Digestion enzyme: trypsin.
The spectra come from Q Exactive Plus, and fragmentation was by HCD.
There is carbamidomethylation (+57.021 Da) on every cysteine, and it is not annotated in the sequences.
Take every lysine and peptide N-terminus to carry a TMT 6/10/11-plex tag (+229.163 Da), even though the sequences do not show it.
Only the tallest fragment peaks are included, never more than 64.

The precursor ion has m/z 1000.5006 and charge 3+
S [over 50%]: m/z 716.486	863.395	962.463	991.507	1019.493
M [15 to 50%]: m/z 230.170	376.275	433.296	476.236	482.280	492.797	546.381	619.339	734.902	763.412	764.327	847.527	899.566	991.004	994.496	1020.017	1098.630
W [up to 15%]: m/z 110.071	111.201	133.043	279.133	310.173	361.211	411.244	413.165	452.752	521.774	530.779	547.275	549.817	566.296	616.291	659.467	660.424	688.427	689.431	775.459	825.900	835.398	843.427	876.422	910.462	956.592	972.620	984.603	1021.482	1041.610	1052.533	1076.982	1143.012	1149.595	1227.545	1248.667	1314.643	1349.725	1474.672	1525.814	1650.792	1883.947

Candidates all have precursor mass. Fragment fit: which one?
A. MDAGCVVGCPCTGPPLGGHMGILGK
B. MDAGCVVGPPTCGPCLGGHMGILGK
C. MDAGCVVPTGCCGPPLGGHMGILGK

The answer is B. Ion types: b and y; matched: 21 for A, 27 for B and 19 for C.

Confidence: secure
Assignments: y1 +K 376.275; y2 +G 433.296; y3 +L 546.381; y4 +I 659.467; y5 +G 716.486; y6 +M 847.527; y7++ +H 492.797; y8 +G 1041.610; y9 +G 1098.630; y9++ 549.817; y12++ +PCL 734.902; y13 +G 1525.814; y13++ 763.412; y14++ +C 843.427; y16 +PT 1883.947; y17++ +P 991.004; b1 +M 361.211; b2 +D 476.236; b3 +A 547.275; b5 +GC 764.327; b6 +V 863.395; b7 +V 962.463; b8 +G 1019.493; b11 +PPT 1314.643; b12 +C 1474.672; b19++ 1076.982; b22++ +MGI 1227.545; a6 835.398; precursor-H2O+++ 994.496; immonium H 110.071; immonium C(cam) 133.043; intact tag 230.170; y17++ iso1 991.507